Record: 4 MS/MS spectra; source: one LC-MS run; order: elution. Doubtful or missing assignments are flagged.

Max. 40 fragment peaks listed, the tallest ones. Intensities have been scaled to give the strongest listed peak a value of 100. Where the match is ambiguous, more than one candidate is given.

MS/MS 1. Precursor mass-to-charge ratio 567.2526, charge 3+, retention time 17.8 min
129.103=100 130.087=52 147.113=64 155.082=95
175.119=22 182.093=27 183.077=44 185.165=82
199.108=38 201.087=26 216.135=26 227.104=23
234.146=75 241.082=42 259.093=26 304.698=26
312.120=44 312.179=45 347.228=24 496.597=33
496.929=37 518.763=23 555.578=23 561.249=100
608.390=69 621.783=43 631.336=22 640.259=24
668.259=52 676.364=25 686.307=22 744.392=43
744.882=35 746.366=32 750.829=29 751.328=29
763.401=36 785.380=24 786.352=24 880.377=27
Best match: QAEEAEEQSNTNLSK + a sodium ion in place of a proton (+21.982 Da) (site open)
Chance of being right: 90%
Matched peaks: {"129.103": "y1-H2O", "130.087": "y1-NH3", "147.113": "y1", "182.093": "b2-H2O", "183.077": "b2-NH3", "201.087": "int AE", "216.135": "y2-H2O", "234.146": "y2", "241.082": "int EE-H2O", "259.093": "int EE", "312.120": "b3-NH3", "347.228": "y3", "561.249": "precursor-H2O 3+", "621.783": "y11 2+", "640.259": "b6-H2O", "676.364": "y6", "686.307": "y12 2+", "746.366": "y7-NH3", "750.829": "y13 2+", "751.328": "y13 2+ 13C", "763.401": "y7", "786.352": "y14 2+"}

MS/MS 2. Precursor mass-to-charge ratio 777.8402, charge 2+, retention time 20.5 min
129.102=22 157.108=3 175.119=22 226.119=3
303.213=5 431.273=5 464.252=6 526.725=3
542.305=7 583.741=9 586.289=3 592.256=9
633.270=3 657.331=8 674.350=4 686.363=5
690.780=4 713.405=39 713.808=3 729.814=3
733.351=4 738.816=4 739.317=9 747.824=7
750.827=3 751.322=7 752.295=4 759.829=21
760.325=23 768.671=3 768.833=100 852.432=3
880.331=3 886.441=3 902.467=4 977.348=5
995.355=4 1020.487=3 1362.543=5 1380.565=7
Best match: ELENEVENEQKR with a calcium ion in place of two protons (+37.947 Da); the site is not settled
Chance of being right: 90%
Matched peaks: {"157.108": "y1-H2O", "175.119": "y1", "303.213": "y2", "431.273": "y3", "542.305": "y4-H2O", "657.331": "y5-NH3", "674.350": "y5", "690.780": "b11 2+", "768.833": "precursor-H2O 2+", "902.467": "y7", "977.348": "b8-H2O", "995.355": "b8", "1362.543": "b11-H2O", "1380.565": "b11"}

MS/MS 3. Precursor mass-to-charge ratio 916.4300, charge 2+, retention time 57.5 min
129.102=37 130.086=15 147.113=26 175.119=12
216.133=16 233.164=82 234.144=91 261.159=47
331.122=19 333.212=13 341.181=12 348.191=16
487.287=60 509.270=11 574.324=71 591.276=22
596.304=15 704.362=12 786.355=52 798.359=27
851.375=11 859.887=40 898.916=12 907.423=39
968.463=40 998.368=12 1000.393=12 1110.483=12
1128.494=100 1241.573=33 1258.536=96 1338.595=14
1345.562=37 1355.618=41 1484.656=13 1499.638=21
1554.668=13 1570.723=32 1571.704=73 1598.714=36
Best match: unassigned

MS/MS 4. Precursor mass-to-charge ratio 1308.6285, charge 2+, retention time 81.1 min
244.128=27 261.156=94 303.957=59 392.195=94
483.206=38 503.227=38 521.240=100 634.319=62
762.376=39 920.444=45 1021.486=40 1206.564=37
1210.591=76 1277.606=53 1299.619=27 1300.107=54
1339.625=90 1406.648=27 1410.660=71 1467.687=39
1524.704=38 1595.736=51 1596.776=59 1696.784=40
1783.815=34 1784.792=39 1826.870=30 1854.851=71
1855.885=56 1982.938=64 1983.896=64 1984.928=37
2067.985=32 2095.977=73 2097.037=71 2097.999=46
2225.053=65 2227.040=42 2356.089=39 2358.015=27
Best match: ELEEISERLE[Dehydrated]EAGGATSAQIEMNK
Chance of being right: 20%
Other candidates: ELEEISE[Dehydrated]RLEEAGGATSAQIEMNK - 20%; ELEE[Dehydrated]ISERLEEAGGATSAQIEMNK - 15%; ELE[Dehydrated]EISERLEEAGGATSAQIEMNK - 15%; another sequence or form - 30%
These differ only in where the modification sits.
Matched peaks under the best match: {"244.128": "y2-NH3", "261.156": "y2", "392.195": "y3", "483.206": "b4-H2O", "503.227": "y4-H2O", "521.240": "y4", "634.319": "y5", "762.376": "y6", "920.444": "y8", "1021.486": "y9", "1206.564": "y12", "1210.591": "b10", "1277.606": "y13", "1299.619": "precursor-H2O 2+", "1300.107": "precursor-NH3 2+", "1339.625": "b11", "1406.648": "y14", "1410.660": "b12", "1467.687": "b13", "1524.704": "b14", "1595.736": "b15", "1696.784": "b16", "1783.815": "b17", "1826.870": "a18", "1854.851": "b18", "1982.938": "b19", "1984.928": "y19-H2O", "2095.977": "b20", "2097.999": "y20-H2O", "2225.053": "b21", "2227.040": "y21-H2O", "2356.089": "b22"}

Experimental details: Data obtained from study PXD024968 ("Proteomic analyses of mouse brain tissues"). Species of origin: Mus musculus. Digested with trypsin. Run on Q Exactive HF, fragmented with HCD.